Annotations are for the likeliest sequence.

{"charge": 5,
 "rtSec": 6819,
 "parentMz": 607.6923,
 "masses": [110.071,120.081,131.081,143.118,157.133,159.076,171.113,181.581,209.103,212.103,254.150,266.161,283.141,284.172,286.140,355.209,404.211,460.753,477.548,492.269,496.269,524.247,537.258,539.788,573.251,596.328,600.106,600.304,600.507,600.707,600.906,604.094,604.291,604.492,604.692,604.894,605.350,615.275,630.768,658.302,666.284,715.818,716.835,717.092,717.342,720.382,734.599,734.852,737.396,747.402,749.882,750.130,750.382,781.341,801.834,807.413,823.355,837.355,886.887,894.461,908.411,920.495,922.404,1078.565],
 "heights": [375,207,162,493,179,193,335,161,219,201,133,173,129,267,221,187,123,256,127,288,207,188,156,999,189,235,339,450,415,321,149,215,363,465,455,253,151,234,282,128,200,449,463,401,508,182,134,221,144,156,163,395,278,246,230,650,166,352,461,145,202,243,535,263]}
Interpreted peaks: y2 +HK at 284.172 | y3 +A at 355.209 | y4 +H at 492.269 | y5 +L at 605.350 | y6 +D at 720.382 | y7 +S at 807.413 | y7^2 at 404.211 | y8 +L at 920.495 | y8^2 at 460.753 | y9^2 +A at 496.269 | y10 +S at 1078.565 | y10^2 at 539.788 | y11^2 +L at 596.328 | y14^2 +PNA at 737.396 | b2 +VA at 171.113 | b3 +D at 286.140 | b14^2 at 715.818 | b15^2 +M at 781.341 | b17^2 +PN at 886.887 | b18^2 +A at 922.404 | y2-H2O at 266.161 | a2 at 143.118 | p-H2O^5 at 604.094 | p-NH3^5 at 604.291 | int(SA-CO) at 131.081 | int(SA) at 159.076 | int(AH) at 209.103 | int(PN) at 212.103 | int(PNA) at 283.141 | H immonium at 110.071 | p-NH3^5+i at 604.492 | p-NH3^5+2i at 604.692 | p-NH3^5+3i at 604.894
Proposed peptide: VADALTNAVAHVDDMPNALSALSDLHAHK with a calcium ion in place of two protons (+37.947 Da) (unlocalised) (good, 90%)
Organism: Homo sapiens; Precursor neutral mass: 3033.425 Da

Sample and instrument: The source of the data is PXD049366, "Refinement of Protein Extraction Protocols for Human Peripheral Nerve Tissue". The analysed material came from Homo sapiens. Recorded for this sample: material: sural nerve tissue, fresh frozen; extract: RIPA buffer then 8 M urea, Bullet Blender; dose: 10000 µg tissue. Peptides were produced with trypsin as the protease. Instrument = Orbitrap Eclipse; fragmentation = HCD.